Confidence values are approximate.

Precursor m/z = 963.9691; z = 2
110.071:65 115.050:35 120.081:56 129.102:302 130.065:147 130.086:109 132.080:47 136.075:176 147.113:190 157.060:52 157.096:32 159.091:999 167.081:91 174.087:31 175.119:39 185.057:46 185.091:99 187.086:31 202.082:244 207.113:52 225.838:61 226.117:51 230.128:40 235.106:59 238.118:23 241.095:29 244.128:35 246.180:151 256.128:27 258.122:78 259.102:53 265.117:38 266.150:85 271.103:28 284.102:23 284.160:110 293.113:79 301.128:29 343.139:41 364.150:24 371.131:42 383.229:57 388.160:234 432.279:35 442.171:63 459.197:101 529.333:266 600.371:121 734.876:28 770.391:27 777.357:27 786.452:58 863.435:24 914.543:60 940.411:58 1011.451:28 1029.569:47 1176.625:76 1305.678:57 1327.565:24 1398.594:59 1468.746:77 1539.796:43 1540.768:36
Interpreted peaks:
147.113	y1
246.180	y2
432.279	y4
529.333	y5
600.371	y6
786.452	y7
914.543	y8
1029.569	y9
1176.625	y10
1305.678	y11
1468.746	y12
734.876	y12^2+
1539.796	y13
770.391	y13^2+
863.435	y14^2+
202.082	b2
388.160	b3
459.197	b4
1327.565	b10
1398.594	b11
129.102	y1-18
130.086	y1-17
185.057	b2-17
371.131	b3-17
442.171	b4-17
174.087	a2
157.096	internal-PS-28
167.081	internal-PS-18
185.091	internal-PS
207.113	internal-AY-28
230.128	internal-WA-28
235.106	internal-AY
238.118	internal-APS-18
244.128	internal-DK
256.128	internal-APS
258.122	internal-WA
265.117	internal-YE-28
266.150	internal-PSV-18
284.160	internal-PSV
293.113	internal-YE
301.128	internal-NW
364.150	internal-AYE
383.229	internal-PSVV
120.081	imm(F)
136.075	imm(Y)
159.091	imm(W)
Likeliest peptide: SNWAYEFDKWAPSVVK
Reliability: confident, 99%
Not ruled out: -
Modifications: none | Chemical formula: C92H127N21O25 | Calculated monoisotopic mass: 1925.9312 Da | Share of listed intensity explained: 85% | Backbone bonds with an ion: 13 of 15 | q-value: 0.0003 | Species: Homo sapiens | Cleavage: one end was not made by the enzyme | Order not fixed by the main ion series: S1-N2, S13-V14

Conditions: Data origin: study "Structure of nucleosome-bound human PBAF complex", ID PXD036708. Derived from Homo sapiens. The sample: strain: Expi293F; material: purified recombinant PBAF complex bound to acetylated nucleosome; treatment: DSS cross-linking with ADP-BeF3. Proteins were subjected to digestion with trypsin. Spectra from Q Exactive, fragmentation method HCD.